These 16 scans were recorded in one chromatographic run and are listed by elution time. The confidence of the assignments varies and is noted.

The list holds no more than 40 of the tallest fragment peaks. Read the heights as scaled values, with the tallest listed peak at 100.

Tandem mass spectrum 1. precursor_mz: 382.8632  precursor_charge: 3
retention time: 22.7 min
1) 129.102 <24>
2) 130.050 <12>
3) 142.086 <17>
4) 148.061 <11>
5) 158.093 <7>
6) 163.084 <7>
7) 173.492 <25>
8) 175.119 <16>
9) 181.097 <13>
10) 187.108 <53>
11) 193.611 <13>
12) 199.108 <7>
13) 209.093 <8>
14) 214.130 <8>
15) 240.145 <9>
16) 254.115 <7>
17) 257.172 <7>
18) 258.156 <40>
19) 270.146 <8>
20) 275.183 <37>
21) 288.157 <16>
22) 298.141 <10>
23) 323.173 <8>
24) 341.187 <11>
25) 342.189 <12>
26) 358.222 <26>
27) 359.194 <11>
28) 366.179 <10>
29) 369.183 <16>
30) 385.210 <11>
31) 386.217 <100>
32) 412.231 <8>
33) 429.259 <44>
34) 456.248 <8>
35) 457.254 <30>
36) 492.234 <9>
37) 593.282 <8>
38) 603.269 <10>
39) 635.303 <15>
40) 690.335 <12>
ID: RTQAPTK(+58.01)ASE, 70%
Ion assignments:
ion	m/z
b3	386.217
a4	429.259
b2	258.156
b4	457.254
a3	358.222
b3-NH3	369.183
int(TK(+58.01))	288.157
b3^2	193.611
int(PT-H2O)	181.097
y1-H2O	130.050
y6	690.335
int(PTK(+58.01))	385.210
y1	148.061
int(TK(+58.01)A)	359.194
b2-H2O	240.145
y4	492.234
int(APTK(+58.01))	456.248
int(APT)	270.146
y5	593.282
b7-H2O^2	412.231
int(PT)	199.108

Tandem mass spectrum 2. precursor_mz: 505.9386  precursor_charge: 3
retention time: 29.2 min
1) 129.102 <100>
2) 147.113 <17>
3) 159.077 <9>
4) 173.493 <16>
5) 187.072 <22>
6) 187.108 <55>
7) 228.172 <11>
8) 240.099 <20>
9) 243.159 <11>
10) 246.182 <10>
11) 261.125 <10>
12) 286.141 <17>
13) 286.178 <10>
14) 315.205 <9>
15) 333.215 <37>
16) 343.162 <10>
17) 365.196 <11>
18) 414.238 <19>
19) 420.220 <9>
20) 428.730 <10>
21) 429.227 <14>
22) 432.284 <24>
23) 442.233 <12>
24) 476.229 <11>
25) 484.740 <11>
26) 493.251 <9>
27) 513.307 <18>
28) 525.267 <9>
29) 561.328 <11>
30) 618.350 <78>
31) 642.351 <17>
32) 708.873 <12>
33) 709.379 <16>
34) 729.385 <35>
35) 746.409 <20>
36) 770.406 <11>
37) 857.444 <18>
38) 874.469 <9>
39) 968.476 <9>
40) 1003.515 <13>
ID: VKDAVEQQGEVK(+58.01)K, 75%
Ion assignments:
ion	m/z
y1-H2O	129.102
y5	618.350
y2	333.215
y6-NH3	729.385
y3	432.284
int(DA)	187.072
y6	746.409
b4	414.238
y7-NH3	857.444
b5	513.307
int(DAV)	286.141
y1	147.113
b6	642.351
y12^2 M+1	709.379
y7-NH3^2	429.227
y8	1003.515
y12^2	708.873
y6-NH3^2	365.196
y4	561.328
b7	770.406
b2	228.172
y7-H2O^2	428.730
int(VK(+58.01))	286.178
y8-H2O^2	493.251
a3	315.205
y7	874.469
int(DA-CO)	159.077

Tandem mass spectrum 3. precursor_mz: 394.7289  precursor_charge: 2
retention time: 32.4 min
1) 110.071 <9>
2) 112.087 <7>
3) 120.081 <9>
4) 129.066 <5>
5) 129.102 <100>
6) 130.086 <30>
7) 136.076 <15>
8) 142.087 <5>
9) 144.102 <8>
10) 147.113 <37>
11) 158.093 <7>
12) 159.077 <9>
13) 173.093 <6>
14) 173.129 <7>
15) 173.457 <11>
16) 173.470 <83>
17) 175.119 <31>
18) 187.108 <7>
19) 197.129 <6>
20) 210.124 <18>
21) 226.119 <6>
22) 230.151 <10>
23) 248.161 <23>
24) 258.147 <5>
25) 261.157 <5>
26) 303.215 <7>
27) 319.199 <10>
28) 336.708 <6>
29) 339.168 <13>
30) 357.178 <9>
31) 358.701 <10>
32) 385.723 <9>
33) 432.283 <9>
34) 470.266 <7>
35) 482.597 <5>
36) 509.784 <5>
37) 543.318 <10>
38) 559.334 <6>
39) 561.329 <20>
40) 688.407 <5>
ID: (+27.99)-AKELATK, 90%
Mods: formylation on the N-terminus | Order not shown by the fragments: A1-K2
Ion assignments:
ion	m/z
y1-H2O	129.102
y1	147.113
y1-NH3	130.086
y2	248.161
y5	561.329
b2-H2O	210.124
b3-H2O	339.168
y3	319.199
y5-H2O	543.318
y2-H2O	230.151
parent-H2O^2	385.723
b3	357.178
y4	432.283
b4	470.266

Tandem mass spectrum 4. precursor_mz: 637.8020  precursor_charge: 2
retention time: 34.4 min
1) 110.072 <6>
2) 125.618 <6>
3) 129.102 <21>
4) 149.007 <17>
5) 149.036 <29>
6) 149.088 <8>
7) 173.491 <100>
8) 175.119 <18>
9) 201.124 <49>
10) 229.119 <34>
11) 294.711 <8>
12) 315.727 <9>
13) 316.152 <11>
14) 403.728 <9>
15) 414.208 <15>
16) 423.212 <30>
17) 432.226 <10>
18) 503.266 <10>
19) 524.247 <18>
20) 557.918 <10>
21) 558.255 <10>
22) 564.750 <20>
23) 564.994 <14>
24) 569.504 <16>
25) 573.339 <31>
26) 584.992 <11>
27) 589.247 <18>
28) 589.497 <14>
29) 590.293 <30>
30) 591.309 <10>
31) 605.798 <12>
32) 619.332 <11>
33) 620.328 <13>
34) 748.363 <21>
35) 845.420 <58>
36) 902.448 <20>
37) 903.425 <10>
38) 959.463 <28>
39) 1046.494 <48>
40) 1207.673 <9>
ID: VESGGPGTSAAS(+27.99)AR, 85%
Mods: formylation on S12 | Order not shown by the fragments: V1-E2, G7-T8, A11-A13
Ion assignments:
ion	m/z
y9	845.420
a2	201.124
y12	1046.494
b2	229.119
y9^2	423.212
y6	590.293
y11	959.463
y8	748.363
y10	902.448
y1	175.119
y4-H2O	414.208
b3	316.152
y5	503.266
y4	432.226

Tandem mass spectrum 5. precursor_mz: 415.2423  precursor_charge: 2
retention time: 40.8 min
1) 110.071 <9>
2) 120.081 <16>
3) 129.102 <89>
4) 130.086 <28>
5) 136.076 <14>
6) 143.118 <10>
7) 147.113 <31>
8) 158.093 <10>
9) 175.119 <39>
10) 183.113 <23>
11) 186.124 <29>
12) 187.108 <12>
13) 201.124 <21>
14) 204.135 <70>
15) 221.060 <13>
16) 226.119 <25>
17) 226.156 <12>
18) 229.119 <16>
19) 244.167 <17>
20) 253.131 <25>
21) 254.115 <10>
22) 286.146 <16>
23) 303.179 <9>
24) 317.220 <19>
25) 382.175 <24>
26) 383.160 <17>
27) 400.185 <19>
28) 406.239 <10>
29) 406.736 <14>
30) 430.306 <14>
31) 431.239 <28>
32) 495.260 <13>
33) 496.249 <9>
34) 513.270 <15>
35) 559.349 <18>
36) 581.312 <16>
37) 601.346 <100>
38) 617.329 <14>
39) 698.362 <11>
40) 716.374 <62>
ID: (+27.99)-NKELIGK, 90%
Mods: formylation on the N-terminus | Order not shown by the fragments: N1-K2
Ion assignments:
ion	m/z
y1-H2O	129.102
y2	204.135
y1	147.113
y2-H2O	186.124
y1-NH3	130.086
b2-H2O	253.131
b3-H2O	382.175
y3	317.220
b3	400.185
y5	559.349
b3-NH3	383.160
b4	513.270
parent-NH3^2	406.736
y4	430.306
b4-H2O	495.260
y2-NH3	187.108
b2-NH3	254.115
parent-H2O^2	406.239

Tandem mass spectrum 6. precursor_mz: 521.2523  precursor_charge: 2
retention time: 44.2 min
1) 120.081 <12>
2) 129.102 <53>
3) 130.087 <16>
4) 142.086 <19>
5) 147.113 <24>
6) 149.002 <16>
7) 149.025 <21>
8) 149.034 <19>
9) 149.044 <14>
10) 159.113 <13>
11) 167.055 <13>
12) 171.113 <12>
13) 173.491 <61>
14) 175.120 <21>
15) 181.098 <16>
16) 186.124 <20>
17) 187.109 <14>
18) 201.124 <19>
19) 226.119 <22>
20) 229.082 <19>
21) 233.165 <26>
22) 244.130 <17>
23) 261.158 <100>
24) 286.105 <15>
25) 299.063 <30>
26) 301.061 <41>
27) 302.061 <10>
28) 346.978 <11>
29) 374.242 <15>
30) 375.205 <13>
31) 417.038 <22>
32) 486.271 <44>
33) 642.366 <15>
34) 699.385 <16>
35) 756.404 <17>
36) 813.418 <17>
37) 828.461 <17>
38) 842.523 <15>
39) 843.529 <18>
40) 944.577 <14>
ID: (+27.99)-EAGGGGVGGPGAK, 90%
Mods: formylation on the N-terminus | Order not shown by the fragments: E1-A2, G6-V7, G8-A12
Ion assignments:
ion	m/z
y1-H2O	129.102
y6	486.271
y1	147.113
int(PGA)	226.119
b2	229.082
y2-NH3	201.124
y10	756.404
y11	813.418
y1-NH3	130.087
y9	699.385
y8	642.366
b3	286.105

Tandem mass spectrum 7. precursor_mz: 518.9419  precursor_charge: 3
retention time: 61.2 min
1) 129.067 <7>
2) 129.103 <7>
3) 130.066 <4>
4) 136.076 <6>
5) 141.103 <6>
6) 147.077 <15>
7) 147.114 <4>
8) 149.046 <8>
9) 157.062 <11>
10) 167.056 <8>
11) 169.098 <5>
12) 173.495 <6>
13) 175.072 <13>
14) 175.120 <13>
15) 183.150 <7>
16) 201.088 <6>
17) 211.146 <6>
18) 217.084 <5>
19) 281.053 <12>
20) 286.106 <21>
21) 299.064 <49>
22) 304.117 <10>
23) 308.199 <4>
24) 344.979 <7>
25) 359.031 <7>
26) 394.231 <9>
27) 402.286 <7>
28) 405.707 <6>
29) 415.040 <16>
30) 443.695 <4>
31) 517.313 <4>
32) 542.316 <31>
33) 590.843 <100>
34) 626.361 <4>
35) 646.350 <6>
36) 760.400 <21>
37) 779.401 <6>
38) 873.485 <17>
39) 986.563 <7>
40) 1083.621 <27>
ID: SSEAPPLINEDVKR, 99%
Mods: none | Order not shown by the fragments: V12-K13
Ion assignments:
ion	m/z
y10^2	590.843
y9^2	542.316
y9	1083.621
y6	760.400
b3-H2O	286.106
y7	873.485
a2	147.077
b2	175.072
y1	175.120
b2-H2O	157.062
b3	304.117
y8	986.563
y3	402.286
int(PL-CO)	183.150
int(PL)	211.146
y5	646.350
int(EA)	201.088
int(AP-CO)	141.103
int(AP)	169.098
int(SE)	217.084
y11^2	626.361
int(PPL)	308.199
y4	517.313

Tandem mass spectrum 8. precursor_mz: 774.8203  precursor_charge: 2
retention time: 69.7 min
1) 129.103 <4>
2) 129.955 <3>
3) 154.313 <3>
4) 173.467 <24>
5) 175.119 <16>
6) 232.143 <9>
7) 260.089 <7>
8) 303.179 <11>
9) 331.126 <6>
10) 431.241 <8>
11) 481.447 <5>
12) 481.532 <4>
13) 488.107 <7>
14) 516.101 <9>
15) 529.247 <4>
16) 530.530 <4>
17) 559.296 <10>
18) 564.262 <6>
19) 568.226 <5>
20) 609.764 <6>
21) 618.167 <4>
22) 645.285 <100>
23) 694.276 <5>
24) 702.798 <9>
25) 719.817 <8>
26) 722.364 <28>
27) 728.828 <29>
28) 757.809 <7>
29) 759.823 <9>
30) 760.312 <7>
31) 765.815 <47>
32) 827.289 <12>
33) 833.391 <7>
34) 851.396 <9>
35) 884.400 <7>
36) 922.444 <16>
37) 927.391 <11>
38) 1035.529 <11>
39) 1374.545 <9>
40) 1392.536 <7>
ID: none found

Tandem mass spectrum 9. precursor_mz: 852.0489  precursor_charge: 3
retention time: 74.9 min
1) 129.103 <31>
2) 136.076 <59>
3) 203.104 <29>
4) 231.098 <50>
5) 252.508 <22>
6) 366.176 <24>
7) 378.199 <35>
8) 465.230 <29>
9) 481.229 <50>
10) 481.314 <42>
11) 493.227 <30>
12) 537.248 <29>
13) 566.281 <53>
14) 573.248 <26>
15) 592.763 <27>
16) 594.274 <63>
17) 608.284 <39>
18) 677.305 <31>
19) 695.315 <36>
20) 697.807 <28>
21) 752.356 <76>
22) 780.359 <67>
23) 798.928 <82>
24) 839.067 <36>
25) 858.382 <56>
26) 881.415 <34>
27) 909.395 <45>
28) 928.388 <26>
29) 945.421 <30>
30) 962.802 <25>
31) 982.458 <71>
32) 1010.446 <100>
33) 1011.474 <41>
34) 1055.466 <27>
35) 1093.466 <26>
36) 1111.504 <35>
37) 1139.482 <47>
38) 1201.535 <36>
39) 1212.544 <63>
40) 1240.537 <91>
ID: VEHNQSYSQAGITETEWTS(+27.99)GSSK, 50%; or VEHNQSYSQAGITETEWT(+27.99)SGSSK, 15%; or VEHNQSYSQAGITET(+27.99)EWTSGSSK, 10%; or VEHNQSYSQAGIT(+27.99)ETEWTSGSSK, 5%
Ion assignments (top candidate):
ion	m/z
y9	1010.446
y11	1240.537
y7	780.359
y6	594.274
imm(Y)	136.076
b7	858.382
int(TE)	231.098
y10	1139.482
y8	909.395
b5	608.284
b6	695.315
b11	1201.535
y4	378.199
y1-H2O	129.103
y12^2	677.305
y5	493.227
b8	945.421
int(TE-CO)	203.104
b11-NH3^2	592.763
b9-H2O	1055.466
b8-NH3	928.388
b3	366.176

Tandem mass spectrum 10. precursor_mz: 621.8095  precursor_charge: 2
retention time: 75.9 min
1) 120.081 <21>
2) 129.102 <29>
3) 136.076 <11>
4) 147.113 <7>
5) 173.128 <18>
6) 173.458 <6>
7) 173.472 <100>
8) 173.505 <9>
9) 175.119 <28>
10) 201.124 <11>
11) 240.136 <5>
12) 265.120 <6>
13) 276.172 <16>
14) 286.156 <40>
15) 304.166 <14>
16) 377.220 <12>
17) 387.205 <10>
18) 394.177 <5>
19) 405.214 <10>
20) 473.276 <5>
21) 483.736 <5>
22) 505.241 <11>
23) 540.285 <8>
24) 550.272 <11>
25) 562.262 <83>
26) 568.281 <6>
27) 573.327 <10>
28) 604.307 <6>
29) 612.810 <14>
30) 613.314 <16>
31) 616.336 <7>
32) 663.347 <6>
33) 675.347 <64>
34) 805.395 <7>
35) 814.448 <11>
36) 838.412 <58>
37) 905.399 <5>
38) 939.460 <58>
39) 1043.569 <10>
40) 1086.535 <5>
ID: (+27.99)-KFTYLGSQDR, 45%; or K(+27.99)FTYLGSQDR, 45%
Ion assignments (top candidate):
ion	m/z
y5	562.262
y6	675.347
y7	838.412
y8	939.460
b2-H2O	286.156
a1	129.102
y1	175.119
imm(F)	120.081
a2	276.172
parent-H2O^2 M+1	613.314
b2	304.166
parent-H2O^2	612.810
a3	377.220
imm(Y)	136.076
y4	505.241
b4-H2O	550.272
b3-H2O	387.205
b3	405.214
a4	540.285
b5-H2O	663.347
int(TY)	265.120
b4	568.281
y9	1086.535

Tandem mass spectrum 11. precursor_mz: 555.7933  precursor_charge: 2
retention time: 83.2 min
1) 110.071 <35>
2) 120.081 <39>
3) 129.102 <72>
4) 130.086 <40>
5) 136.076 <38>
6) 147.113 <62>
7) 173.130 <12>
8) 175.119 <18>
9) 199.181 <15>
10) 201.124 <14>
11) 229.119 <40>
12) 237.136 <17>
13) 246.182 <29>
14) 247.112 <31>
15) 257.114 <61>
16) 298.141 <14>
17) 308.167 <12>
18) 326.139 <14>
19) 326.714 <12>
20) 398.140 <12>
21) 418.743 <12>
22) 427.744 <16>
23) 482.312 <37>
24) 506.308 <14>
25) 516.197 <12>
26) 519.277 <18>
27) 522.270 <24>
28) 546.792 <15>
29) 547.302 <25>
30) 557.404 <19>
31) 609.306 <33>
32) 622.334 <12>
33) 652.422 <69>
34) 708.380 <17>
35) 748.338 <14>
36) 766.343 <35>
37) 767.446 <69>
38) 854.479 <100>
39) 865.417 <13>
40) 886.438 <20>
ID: (+27.99)-DLSDGIHVVK, 90%
Mods: formylation on the N-terminus | Order not shown by the fragments: D1-L2
Ion assignments:
ion	m/z
y8	854.479
y1-H2O	129.102
y6	652.422
y7	767.446
y1	147.113
b2	257.114
y1-NH3	130.086
a2	229.119
y4	482.312
imm(H)	110.071
b7	766.343
y2	246.182
int(HV)	237.136
y8^2	427.744
parent-H2O^2	546.792
b7-H2O	748.338
int(LS)	201.124
b3-H2O	326.139
b8	865.417
b5	516.197
y8-H2O^2	418.743
y6^2	326.714
int(LS-CO)	173.130

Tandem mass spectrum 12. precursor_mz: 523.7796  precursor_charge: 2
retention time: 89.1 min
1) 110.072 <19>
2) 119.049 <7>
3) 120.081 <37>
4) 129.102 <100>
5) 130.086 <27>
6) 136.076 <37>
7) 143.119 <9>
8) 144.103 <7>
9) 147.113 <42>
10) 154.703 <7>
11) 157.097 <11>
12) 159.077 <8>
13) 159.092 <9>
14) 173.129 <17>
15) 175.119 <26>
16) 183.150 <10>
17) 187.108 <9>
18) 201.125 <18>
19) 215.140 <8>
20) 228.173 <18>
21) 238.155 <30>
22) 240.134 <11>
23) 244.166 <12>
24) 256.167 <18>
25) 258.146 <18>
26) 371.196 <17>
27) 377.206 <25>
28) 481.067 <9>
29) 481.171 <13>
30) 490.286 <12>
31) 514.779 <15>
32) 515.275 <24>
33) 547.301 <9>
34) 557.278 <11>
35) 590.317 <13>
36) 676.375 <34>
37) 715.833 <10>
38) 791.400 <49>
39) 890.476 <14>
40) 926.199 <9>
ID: (+27.99)-KVDWLTEK, 85%
Mods: formylation on the N-terminus | Order not shown by the fragments: T6-E7
Ion assignments:
ion	m/z
a1	129.102
y6	791.400
y1	147.113
y5	676.375
b2-H2O	238.155
y1-NH3	130.086
y3	377.206
parent-NH3^2	515.275
y2-H2O	258.146
b2	256.167
a2	228.173
b3	371.196
parent-H2O^2	514.779
y7	890.476
y4	490.286
b4	557.278
b1	157.097
imm(W)	159.092
int(LT)	215.140

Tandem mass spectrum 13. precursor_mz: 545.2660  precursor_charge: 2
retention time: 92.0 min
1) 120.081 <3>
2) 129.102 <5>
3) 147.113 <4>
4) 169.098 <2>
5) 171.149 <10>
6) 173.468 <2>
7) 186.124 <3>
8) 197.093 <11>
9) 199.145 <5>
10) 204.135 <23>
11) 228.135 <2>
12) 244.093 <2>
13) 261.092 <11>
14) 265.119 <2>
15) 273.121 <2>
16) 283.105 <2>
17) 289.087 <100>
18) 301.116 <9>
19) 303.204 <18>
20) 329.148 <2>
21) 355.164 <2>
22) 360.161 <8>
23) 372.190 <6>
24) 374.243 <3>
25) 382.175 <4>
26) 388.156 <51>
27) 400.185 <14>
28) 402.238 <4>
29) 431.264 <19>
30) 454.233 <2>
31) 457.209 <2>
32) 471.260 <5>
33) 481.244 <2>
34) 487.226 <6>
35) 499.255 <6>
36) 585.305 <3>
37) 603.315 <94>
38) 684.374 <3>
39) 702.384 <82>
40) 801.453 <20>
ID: (+27.99)-C(+58.01)VVVGDGAVGK, 90%
Mods: formylation on the N-terminus and carboxymethylation on C1 | Order not shown by the fragments: C1-V2, G5-D6
Ion assignments:
ion	m/z
b2	289.087
y7	603.315
y8	702.384
b3	388.156
y2	204.135
y9	801.453
y5	431.264
y3	303.204
a2	261.092
int(VV-CO)	171.149
int(GDGA)	301.116
a3	360.161
b4	487.226
y1-H2O	129.102
int(VV)	199.145
y1	147.113
y4	374.243
y2-H2O	186.124
y8-H2O	684.374
y7-H2O	585.305
int(DGA)	244.093
int(GAV)	228.135
int(VGDG)	329.148

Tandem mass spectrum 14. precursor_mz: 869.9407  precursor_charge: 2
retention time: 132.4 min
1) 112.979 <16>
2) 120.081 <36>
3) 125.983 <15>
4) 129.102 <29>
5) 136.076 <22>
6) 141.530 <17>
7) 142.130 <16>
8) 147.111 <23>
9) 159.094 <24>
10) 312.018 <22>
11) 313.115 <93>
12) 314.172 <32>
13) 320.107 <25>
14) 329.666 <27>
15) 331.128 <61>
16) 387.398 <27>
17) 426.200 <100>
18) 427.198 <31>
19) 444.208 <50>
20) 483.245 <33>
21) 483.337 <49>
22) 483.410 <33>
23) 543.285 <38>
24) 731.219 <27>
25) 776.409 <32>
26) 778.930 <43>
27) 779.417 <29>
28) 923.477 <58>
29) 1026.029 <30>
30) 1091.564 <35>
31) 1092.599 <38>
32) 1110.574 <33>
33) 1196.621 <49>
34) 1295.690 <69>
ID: (+27.99)-SQSIVSSVFSEAWKR, 40%
Ion assignments:
ion	m/z
b4-H2O	426.200
b3-H2O	313.115
y11	1295.690
b3	331.128
y7	923.477
b4	444.208
y10	1196.621
b5	543.285
imm(F)	120.081
y9-H2O	1091.564
y6	776.409
imm(W)	159.094

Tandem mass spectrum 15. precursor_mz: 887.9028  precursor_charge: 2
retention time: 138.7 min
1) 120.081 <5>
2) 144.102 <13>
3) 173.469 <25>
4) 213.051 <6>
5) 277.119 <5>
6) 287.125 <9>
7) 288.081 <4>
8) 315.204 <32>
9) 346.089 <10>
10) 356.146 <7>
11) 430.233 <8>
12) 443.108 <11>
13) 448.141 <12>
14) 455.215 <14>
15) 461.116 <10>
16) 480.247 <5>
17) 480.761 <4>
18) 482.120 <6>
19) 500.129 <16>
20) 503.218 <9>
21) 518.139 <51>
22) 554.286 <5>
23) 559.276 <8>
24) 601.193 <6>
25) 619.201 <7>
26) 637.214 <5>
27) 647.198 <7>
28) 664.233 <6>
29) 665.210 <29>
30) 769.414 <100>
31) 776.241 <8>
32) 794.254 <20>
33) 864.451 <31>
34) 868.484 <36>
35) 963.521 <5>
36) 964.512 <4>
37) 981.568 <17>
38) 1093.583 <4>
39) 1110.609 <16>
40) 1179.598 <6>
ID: (+27.99)-SDDDGFEIVPIEDPAK, 90%
Mods: formylation on the N-terminus | Order not shown by the fragments: S1-D3, P10-I11, P14-K16
Ion assignments:
ion	m/z
y7	769.414
b5	518.139
y8	868.484
y3	315.204
b6	665.210
b7	794.254
y9	981.568
b5-H2O	500.129
y10	1110.609
int(PIED)	455.215
b4-H2O	443.108
b3	346.089
b4	461.116
b7-H2O	776.241
y5	559.276
y4	430.233
b6-H2O	647.198
b2-H2O	213.051
a6	637.214
int(FE)	277.119
imm(F)	120.081
y10-NH3	1093.583

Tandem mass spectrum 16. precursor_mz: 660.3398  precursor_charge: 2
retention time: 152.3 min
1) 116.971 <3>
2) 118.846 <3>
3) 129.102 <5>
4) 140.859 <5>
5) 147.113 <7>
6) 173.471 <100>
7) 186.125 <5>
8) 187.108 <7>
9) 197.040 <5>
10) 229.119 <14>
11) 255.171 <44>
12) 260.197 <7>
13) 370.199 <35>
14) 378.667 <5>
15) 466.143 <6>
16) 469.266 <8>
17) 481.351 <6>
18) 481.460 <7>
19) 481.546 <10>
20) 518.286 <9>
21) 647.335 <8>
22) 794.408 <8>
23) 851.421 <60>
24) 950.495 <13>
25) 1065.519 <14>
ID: (+27.99)-ILDVGFEEELK, 85%
Mods: formylation on the N-terminus | Order not shown by the fragments: I1-L2
Ion assignments:
ion	m/z
y7	851.421
b2	255.171
b3	370.199
int(LD)	229.119
y9	1065.519
y8	950.495
y4	518.286
y6	794.408
y5	647.335
b4	469.266
y1	147.113
y2	260.197
y1-H2O	129.102

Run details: The specimen is from Homo sapiens. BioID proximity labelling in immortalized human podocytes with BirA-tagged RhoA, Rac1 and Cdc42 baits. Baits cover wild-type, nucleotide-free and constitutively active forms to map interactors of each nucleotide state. Conditions of this sample: material: immortalized podocytes, streptavidin pulldown; treatment: BioID bait Cdc42; genotype: wild type. Digestion was done with trypsin. Instrument: Orbitrap Fusion.